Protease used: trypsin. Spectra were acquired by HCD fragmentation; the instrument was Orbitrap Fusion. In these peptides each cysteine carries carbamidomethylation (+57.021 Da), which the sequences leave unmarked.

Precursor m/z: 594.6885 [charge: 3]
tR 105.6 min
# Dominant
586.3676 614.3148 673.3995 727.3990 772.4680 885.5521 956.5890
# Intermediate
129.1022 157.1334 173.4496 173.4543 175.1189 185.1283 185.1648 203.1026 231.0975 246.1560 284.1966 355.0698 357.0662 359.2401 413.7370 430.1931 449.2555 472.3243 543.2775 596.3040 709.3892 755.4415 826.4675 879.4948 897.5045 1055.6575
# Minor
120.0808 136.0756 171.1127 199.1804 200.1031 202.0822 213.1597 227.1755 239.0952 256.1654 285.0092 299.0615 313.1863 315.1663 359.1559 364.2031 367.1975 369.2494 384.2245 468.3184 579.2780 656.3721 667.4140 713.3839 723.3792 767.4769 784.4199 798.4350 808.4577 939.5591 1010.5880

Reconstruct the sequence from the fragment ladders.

The precursor is at m/z 594.6885, its charge is 3+, and its neutral mass is 1781.044 Da.

y ions read from the C-terminal end; the starting point is water plus a proton (19.018):
y1 175.1189: +156.1011 = R
y2 246.1560: +71.0371 = A
y3 359.2401: +113.0841 = L/I
y4 472.3243: +113.0842 = L/I
y5 586.3676: +114.0433 = N
y6 673.3995: +87.0319 = S
y7 772.4680: +99.0685 = V
y8 885.5521: +113.0841 = L/I
y9 956.5890: +71.0369 = A
y10 1055.6575: +99.0685 = V
MH+ exceeds the last y ion by 726.39, corresponding to residues not identified by this step

b ladder, starting at 1.007 for a proton, read from the N-terminus:
b2 231.0975: +230.0902 = a gap consistent with E + T, or M + V
b3 359.1559: +128.0584 = Q
b4 430.1931: +71.0372 = A
b5 543.2775: +113.0844 = L/I
b6 614.3148: +71.0373 = A
b7 727.3990: +113.0842 = L/I
b8 826.4675: +99.0685 = V
b9 897.5045: +71.0370 = A
b10 1010.5880: +113.0835 = L/I

Sequence with mass gaps: [230.0902]QALALVALVSNLLAR. L stands for leucine or isoleucine, which have the same mass.

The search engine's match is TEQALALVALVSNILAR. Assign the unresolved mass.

TE accounts for the 230.0902 gap (calc. 230.090).
Calculated mass 1781.041 Da; observed 1781.044 Da.

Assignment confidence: near certain
Peak identities: int AL-CO = 157.1334, int VA = 171.1127, y1 = 175.1189, int AL = 185.1283, int LV-CO = 185.1648, int IL-CO = 199.1804, int QA = 200.1031, int SN = 202.0822, a2 = 203.1026, int LV = 213.1597, int IL = 227.1755, b2 = 231.0975, y2 = 246.1560, int ALA = 256.1654, int ALV = 284.1966, int QAL = 313.1863, int SNI = 315.1663, b3 = 359.1559, y3 = 359.2401, int ALAL = 369.2494, int QALA = 384.2245, b4 = 430.1931, y4 = 472.3243, b5 = 543.2775, y5 = 586.3676, b6-H2O = 596.3040, b6 = 614.3148, y6-NH3 = 656.3721, y6 = 673.3995, b7-H2O = 709.3892, b7 = 727.3990, y7-NH3 = 755.4415, y15-H2O++ = 767.4769, y7 = 772.4680, b8-H2O = 808.4577, b8 = 826.4675, b9-H2O = 879.4948, y8 = 885.5521, b9 = 897.5045, y9-NH3 = 939.5591, y9 = 956.5890, b10 = 1010.5880, y10 = 1055.6575